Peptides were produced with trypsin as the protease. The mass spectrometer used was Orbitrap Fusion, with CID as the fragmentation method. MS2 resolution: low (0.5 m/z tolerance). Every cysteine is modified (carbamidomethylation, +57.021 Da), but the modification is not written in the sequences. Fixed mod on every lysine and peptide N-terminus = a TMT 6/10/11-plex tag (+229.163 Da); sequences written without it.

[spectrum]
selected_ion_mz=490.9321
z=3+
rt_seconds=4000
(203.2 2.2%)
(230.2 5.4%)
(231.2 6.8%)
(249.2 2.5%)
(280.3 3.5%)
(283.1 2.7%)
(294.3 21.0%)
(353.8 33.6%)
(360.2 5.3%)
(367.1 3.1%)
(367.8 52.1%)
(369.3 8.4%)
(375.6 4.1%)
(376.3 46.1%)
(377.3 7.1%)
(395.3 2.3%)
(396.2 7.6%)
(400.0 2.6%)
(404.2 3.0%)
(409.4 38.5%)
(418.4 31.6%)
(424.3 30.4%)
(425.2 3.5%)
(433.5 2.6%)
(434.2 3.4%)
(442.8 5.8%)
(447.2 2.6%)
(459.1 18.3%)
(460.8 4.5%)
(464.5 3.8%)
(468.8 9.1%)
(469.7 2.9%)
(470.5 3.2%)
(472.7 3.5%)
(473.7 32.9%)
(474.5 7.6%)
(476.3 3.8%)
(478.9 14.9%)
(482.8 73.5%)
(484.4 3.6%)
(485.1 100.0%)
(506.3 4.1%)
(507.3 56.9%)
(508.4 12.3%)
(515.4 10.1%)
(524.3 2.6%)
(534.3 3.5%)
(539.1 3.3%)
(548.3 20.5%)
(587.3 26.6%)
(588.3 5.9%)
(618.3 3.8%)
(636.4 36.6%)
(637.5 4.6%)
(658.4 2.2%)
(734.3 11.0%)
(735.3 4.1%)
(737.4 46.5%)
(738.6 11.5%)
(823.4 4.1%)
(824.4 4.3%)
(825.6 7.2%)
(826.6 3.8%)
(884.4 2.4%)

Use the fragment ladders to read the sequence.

The precursor sits at m/z 490.9321 with charge 3+, so the neutral mass is 1469.774 Da.

y ladder as read from the C-terminus, with water plus a proton (19.018) as the base:
y1 376.3: +357.3 = K(+229.16)
y2 507.3: +131.0 = M
y3 636.4: +129.1 = E
y4 737.4: +101.0 = T
y5 884.4: +147.0 = F
Delta (MH+ - last y): 586.4 = maybe K(+229.16), after taking off the terminal +229.16

b ladder, read from the N-terminal end, beginning with a proton (1.007):
b2 424.3: +423.3 = maybe G + H, or P + P, after taking off the terminal +229.16; order not shown
b3 587.3: +163.0 = Y
b4 734.3: +147.0 = F

These singly charged ions give only part of the sequence: <423.3>YFTEMK.

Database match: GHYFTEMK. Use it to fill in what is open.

(tmt)-GH weighs 423.243, for the gap of 423.3.
Whole peptide: calculated 1469.774 Da, measured 1469.774.

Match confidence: 0.99
Identified fragments: 376.3: y1, 507.3: y2, 636.4: y3, 737.4: y4, 369.3: y4++, 884.4: y5, 442.8: y5++, 524.3: y6++, 424.3: b2, 587.3: b3, 294.3: b3++, 734.3: b4, 367.8: b4++, 418.4: b5++, 482.8: b6++, 548.3: b7++, 515.4: y6-H2O++, 409.4: b5-H2O++, 473.7: b6-H2O++, 485.1: precursor-H2O+++, 377.3: y1 isotope, 425.2: b2 isotope, 508.4: y2 isotope, 588.3: b3 isotope, 637.5: y3 isotope, 735.3: b4 isotope, 738.6: y4 isotope